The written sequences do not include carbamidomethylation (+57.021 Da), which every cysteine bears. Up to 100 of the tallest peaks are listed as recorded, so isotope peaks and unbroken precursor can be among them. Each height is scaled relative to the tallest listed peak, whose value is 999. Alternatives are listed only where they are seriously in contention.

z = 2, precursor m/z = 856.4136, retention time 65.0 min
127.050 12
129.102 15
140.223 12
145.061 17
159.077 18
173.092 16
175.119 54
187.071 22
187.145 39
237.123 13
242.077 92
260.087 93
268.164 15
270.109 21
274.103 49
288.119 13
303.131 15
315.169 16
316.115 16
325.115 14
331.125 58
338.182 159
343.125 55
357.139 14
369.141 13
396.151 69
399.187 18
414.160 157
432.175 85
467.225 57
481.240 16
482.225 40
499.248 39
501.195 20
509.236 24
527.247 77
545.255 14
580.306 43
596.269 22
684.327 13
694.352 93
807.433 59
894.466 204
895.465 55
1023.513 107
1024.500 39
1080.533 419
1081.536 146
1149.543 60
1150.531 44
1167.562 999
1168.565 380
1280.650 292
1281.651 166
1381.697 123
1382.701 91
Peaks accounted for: 175.119 y1, 338.182 y2, 467.225 y3, 580.306 y4, 694.352 y5, 807.433 y6, 894.466 y7, 1023.513 y8, 1080.533 y9, 1167.562 y10, 1280.650 y11, 1381.697 y12, 145.061 b2, 260.087 b3, 331.125 b4, 432.175 b5, 545.255 b6, 1149.543 y10-H2O, 1150.531 y10-NH3, 127.050 b2-H2O, 242.077 b3-H2O, 414.160 b5-H2O, 527.247 b6-H2O, 303.131 a4, 159.077 internal-N(deam)A-CO, 173.092 internal-AT, 187.071 internal-N(deam)A, 270.109 internal-N(deam)AT-H2O, 274.103 internal-SN(deam)A, 288.119 internal-N(deam)AT, 315.169 internal-SLN, 895.465 y7 13C, 1081.536 y9 13C, 1168.565 y10 13C, 1281.651 y11 13C, 1382.701 y12 13C
Sequences that fit: {"GSN(deam)ATISGESLNLEYR": "secure, 99%"}
Modified residues: deamidation on N3
Formula: C71H114N20O29
Calculated monoisotopic mass: 1710.8061 Da
Error: +3.8 ppm
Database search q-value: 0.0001
From protein: MFS transporter (IGS65_006205, A0AAX1K0G0)
Species: Streptococcus mutans
Residues the ladder does not order: G1-S2

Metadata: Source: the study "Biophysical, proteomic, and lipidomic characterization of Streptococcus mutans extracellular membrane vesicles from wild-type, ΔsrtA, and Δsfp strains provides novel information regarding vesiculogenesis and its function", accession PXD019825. Source organism: Streptococcus mutans serotype C. Sample details: material: cytoplasmic membrane; medium: Terleckyj defined medium; genotype: srtA deletion. Protease for the digest: trypsin. Spectra from Q Exactive HF.